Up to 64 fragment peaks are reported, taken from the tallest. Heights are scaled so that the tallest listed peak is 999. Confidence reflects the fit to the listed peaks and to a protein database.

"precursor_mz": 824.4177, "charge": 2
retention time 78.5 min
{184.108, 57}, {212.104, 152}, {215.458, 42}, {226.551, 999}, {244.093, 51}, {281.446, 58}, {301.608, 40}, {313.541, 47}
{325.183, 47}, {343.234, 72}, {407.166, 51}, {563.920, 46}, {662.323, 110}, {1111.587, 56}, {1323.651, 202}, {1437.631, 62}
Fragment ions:
b_3: 325.18
y_3: 343.23
y_11^2+: 662.32
y_9: 1111.59
y_11: 1323.65
Proposed peptide: IPNPDYFEDLTPVK
Probability correct: 0.60
Other contenders: something else (confidence 0.40)
Precursor neutral mass: 1646.821 Da

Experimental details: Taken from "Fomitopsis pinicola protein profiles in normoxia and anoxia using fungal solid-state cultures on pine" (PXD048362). The sample originates from Fomitopsis pinicola. Cleaved with trypsin. Acquired on Orbitrap Exploris 480.